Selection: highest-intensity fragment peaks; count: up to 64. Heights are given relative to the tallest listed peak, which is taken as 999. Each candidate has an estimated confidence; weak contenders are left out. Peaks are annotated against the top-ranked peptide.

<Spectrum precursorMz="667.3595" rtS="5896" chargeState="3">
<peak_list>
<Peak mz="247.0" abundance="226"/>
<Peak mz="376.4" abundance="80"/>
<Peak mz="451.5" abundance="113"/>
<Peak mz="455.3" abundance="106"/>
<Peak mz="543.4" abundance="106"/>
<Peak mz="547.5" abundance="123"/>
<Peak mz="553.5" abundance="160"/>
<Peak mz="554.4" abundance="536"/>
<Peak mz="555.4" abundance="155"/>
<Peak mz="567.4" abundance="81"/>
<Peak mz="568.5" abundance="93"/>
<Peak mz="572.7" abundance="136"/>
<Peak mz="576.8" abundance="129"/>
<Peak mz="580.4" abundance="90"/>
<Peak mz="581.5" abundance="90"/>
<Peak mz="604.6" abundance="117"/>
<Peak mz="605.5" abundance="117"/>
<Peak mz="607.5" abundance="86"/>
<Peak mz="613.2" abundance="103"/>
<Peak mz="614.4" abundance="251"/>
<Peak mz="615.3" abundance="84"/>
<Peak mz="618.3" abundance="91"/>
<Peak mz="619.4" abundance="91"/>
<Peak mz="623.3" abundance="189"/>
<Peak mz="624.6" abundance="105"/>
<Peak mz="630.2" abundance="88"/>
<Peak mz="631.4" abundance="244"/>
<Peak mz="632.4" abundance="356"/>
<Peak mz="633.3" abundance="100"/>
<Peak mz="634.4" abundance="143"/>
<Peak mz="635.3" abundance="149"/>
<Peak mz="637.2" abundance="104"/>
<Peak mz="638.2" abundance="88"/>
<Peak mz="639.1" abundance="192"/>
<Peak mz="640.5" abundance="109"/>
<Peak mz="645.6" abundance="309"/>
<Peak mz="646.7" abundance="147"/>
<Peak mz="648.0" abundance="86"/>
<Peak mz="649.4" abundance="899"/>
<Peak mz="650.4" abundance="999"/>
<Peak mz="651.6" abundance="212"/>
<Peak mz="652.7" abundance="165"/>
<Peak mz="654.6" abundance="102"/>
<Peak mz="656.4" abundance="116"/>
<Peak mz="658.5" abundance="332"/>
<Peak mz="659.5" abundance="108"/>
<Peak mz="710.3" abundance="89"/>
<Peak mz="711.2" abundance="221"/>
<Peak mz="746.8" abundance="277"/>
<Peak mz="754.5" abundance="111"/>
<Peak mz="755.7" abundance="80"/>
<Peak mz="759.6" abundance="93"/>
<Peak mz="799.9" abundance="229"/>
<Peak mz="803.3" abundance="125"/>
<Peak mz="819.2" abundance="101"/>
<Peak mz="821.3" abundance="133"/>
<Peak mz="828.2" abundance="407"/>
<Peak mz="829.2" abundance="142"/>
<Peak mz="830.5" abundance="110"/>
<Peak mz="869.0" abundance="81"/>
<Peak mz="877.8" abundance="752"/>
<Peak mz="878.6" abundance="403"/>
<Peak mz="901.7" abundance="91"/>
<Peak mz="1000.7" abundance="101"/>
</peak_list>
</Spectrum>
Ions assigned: 247.0 is y2 | 580.4 is y5 | 645.6 is b11-H2O^2+ | 654.6 is b11^2+ | 711.2 is b12^2+ | 746.8 is b13^2+ | 828.2 is b14^2+ | 830.5 is b6 | 877.8 is b15^2+ | 901.7 is b7 | 1000.7 is b8
Putative peptide: (+229.16)-LSVSDVAVGSYLAYVPM
P(correct): 0.75
Other candidates: none close

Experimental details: The specimen is from Synechococcus elongatus PCC 7942 = FACHB-805. Conditions of this sample: strain: PCC 7942; time: dawn; extract: insoluble pellet fraction. enzyme=trypsin. Fragmentation: CID; instrument: Orbitrap Fusion Lumos. Fragments were measured at unit resolution, so match them within 0.5 m/z.